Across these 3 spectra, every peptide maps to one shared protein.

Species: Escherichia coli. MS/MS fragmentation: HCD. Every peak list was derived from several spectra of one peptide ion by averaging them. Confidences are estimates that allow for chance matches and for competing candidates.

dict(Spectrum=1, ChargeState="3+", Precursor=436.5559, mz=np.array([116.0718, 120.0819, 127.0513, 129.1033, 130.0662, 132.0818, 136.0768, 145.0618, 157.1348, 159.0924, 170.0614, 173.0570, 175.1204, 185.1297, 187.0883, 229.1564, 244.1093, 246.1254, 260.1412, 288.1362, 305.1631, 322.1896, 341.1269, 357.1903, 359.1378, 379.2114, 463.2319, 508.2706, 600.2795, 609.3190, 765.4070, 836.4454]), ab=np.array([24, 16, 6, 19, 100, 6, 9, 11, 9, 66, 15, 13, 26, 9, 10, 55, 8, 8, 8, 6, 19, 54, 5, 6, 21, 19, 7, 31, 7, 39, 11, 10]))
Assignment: DGWLAGVTWFR (very strong)
Labelled peaks:
- 175.1204: y1
- 322.1896: y2
- 508.2706: y3
- 609.3190: y4
- 305.1631: y4++
- 765.4070: y6
- 836.4454: y7
- 379.2114: y9+++
- 173.0570: b2
- 359.1378: b3
- 600.2795: b6
- 246.1254: y3-NH3++
- 341.1269: b3-H2O
- 145.0618: a2
- 157.1348: int LA-CO
- 185.1297: int LA
- 244.1093: int GW
- 260.1412: int TW-CO
- 288.1362: int TW
- 357.1903: int GWL
- 120.0819: imm F
- 159.0924: imm W

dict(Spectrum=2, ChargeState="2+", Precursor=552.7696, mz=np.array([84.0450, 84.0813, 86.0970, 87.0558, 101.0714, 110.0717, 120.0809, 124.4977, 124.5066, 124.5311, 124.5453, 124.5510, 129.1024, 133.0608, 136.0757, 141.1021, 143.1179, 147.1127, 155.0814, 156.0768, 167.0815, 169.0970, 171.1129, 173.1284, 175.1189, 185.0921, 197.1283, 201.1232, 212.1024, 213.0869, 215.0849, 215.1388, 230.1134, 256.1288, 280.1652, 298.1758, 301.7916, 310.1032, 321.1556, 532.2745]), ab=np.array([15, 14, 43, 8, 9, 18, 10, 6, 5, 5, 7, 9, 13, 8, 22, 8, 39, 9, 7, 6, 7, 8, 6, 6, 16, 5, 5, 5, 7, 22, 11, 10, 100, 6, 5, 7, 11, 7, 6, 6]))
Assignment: APSLYQTNPN (very strong)
Labelled peaks:
- 133.0608: y1
- 230.1134: y2
- 169.0970: b2
- 256.1288: b3
- 532.2745: b5
- 212.1024: y2-H2O
- 213.0869: y2-NH3
- 141.1021: a2
- 167.0815: int PS-H2O
- 173.1284: int SL-CO
- 185.0921: int PS
- 201.1232: int SL
- 280.1652: int PSL-H2O
- 298.1758: int PSL
- 84.0450: imm Q-NH3
- 86.0970: imm L/I
- 87.0558: imm N
- 101.0714: imm Q
- 136.0757: imm Y

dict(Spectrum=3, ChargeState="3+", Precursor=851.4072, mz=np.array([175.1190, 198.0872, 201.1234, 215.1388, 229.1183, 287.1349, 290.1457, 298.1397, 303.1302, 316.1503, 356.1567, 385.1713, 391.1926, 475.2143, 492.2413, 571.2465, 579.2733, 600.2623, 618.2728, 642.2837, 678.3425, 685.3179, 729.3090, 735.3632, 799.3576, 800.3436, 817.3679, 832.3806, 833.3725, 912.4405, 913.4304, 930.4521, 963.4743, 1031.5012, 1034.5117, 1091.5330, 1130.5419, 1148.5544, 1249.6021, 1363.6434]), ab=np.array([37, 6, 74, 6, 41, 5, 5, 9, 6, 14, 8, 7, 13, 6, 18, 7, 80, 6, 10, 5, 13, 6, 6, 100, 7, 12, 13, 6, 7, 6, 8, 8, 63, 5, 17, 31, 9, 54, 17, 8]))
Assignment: DLSSNTQALTGTNTGGAIDGVSTTDR (very strong)
Labelled peaks:
- 175.1190: y1
- 290.1457: y2
- 391.1926: y3
- 492.2413: y4
- 579.2733: y5
- 678.3425: y6
- 735.3632: y7
- 963.4743: y9
- 1034.5117: y10
- 1091.5330: y11
- 1148.5544: y12
- 1249.6021: y13
- 1363.6434: y14
- 229.1183: b2
- 316.1503: b3
- 618.2728: b6
- 817.3679: b8
- 930.4521: b9
- 1031.5012: b10
- 475.2143: y4-NH3
- 832.3806: y8-H2O
- 1130.5419: y12-H2O
- 298.1397: b3-H2O
- 385.1713: b4-H2O
- 600.2623: b6-H2O
- 729.3090: b7-NH3
- 799.3576: b8-H2O
- 800.3436: b8-NH3
- 912.4405: b9-H2O
- 913.4304: b9-NH3
- 201.1234: a2
- 215.1388: int LT
- 287.1349: int TGGA
- 303.1302: int SNT
- 833.3725: y8-H2O M+1

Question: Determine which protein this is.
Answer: Ferrienterobactin receptor (fepA, P05825).

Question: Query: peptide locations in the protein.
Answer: DLSSNTQALTGTNTGGAIDGVSTTDR (398-423), APSLYQTNPN (490-499), DGWLAGVTWFR (541-551).

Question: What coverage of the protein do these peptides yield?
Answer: In residues: 47 of 746, or 6%.